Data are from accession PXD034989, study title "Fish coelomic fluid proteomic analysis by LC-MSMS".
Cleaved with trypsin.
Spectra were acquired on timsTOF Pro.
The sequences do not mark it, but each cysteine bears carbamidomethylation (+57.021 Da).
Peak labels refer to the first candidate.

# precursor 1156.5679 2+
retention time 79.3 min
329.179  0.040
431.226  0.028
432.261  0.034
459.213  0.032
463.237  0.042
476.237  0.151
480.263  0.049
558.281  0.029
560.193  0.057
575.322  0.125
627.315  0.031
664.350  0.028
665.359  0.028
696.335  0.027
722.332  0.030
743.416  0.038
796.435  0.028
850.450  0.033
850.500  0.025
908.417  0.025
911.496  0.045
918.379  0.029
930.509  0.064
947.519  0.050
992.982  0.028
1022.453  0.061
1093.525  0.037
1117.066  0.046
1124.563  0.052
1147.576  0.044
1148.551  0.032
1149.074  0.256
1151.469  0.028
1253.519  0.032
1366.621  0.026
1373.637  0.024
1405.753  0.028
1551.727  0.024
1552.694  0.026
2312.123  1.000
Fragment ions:
- y4, 476.24
- y6 +M(ox)V, 722.33
- y8 +GE, 908.42
- y10 +GG, 1022.45
- y11 +E, 1151.47
- y15, 1551.73
- b3 +QSI, 329.18
- b5 +FV, 575.32
- b9, 947.52
- y4-17, 459.21
- y5-17, 558.28
- b7-18, 743.42
- b9-17, 930.51
- precursor-18^2, 1147.58
Peptide call: QSIFVSVSVLTEGGGEM(ox)VEAEK
Probability correct: 0.90
Could also be: -
Elemental formula: C99H162N24O37S | Error: -1.8 ppm | Matched intensity: 26% | Neutral mass: 2311.121 Da | Residues whose order the peaks leave open: Q1-I3, F4-V5, S6-V7, S8-V9, L10-T11, G15-E16, M17-V18, E19-K22